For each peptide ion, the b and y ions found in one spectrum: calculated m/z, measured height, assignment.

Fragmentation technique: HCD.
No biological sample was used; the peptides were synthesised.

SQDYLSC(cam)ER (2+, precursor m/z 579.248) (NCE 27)
* [175.119, 40] y1
* [216.098, 470] b2
* [304.162, 20] y2
* [331.125, 310] b3
* [464.192, 90] y3
* [494.188, 80] b4
* [535.732, 20] y8^2
* [551.224, 509] y4
* [607.272, 30] b5
* [664.308, 420] y5
* [827.372, 320] y6
* [942.399, 999] y7

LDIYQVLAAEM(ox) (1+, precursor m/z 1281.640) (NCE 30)
* [166.053, 270] y1
* [229.118, 220] b2
* [295.096, 270] y2
* [342.202, 629] b3
* [366.133, 240] y3
* [437.170, 150] y4
* [505.266, 280] b4
* [550.254, 230] y5
* [633.324, 519] b5
* [649.323, 110] y6
* [732.393, 999] b6
* [845.477, 250] b7
* [916.514, 220] b8

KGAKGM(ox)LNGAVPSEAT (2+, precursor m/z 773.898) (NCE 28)
* [120.066, 20] y1
* [191.103, 40] y2
* [320.145, 30] y3
* [385.256, 40] b4
* [407.177, 20] y4
* [472.753, 10] b10^2
* [504.230, 999] y5
* [522.287, 30] b11^2
* [570.813, 20] b12^2
* [589.313, 20] b6
* [603.298, 60] y6
* [678.851, 40] b14^2
* [702.397, 50] b7
* [714.369, 60] b15^2
* [731.357, 20] y8
* [944.498, 30] b10
* [1043.567, 280] b11

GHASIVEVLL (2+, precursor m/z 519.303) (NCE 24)
* [132.102, 170] y1
* [245.186, 450] y2
* [344.254, 20] y3
* [347.680, 80] b7^2
* [397.214, 430] b8^2
* [453.756, 140] b9^2
* [466.241, 20] b5
* [565.309, 40] b6
* [694.352, 420] b7
* [793.420, 999] b8
* [906.504, 180] b9